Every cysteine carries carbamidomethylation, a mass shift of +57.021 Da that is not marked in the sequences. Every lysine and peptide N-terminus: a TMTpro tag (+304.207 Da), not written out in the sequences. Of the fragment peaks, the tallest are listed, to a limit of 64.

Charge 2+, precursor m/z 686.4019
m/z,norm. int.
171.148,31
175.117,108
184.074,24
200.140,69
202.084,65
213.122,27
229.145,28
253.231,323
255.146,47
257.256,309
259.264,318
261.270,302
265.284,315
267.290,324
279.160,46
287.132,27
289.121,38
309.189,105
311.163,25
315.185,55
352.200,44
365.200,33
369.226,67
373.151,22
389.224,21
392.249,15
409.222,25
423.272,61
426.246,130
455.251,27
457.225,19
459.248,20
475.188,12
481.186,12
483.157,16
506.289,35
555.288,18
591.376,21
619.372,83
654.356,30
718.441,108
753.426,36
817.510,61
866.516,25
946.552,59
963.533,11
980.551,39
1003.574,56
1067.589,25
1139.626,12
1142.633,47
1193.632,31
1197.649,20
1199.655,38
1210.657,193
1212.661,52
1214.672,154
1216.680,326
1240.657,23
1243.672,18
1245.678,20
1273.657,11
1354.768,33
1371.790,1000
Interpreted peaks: 175.117 is y(1) +R | 369.226 is y(3) +PP | 426.246 is y(4) +G | 555.288 is y(5) +E | 654.356 is y(6) +V | 753.426 is y(7) +V | 866.516 is y(8) +I | 980.551 is y(9) +N | 392.249 is b(1) +S | 506.289 is b(2) +N | 619.372 is b(3) +I | 718.441 is b(4) +V | 817.510 is b(5) +V | 946.552 is b(6) +E | 1003.574 is b(7) +G | 255.146 is y(2)-NH3 | 352.200 is y(3)-NH3 | 409.222 is y(4)-NH3 | 963.533 is y(9)-NH3 | 591.376 is a(3) | 1371.790 is precursor
Assignment: SNIVVEGPPR
Match confidence: confident
Theoretical neutral mass: 1370.7843 Da | Precursor error: +3.6 ppm | Precursor neutral mass: 1370.789 Da

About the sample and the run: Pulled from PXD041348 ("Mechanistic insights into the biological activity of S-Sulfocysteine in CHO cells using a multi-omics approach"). organism=Cricetulus griseus. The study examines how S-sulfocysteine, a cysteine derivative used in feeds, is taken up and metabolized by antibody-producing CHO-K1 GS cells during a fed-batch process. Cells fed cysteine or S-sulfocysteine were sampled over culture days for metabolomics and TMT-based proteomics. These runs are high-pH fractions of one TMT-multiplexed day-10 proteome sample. Experimental condition: run type: fraction series; strain: CHO-K1 GS; material: cells; extract: tryptic peptides, high pH reversed-phase fraction; fraction: fraction 2. Digestion was done with trypsin. Acquisition instrument: timsTOF Pro.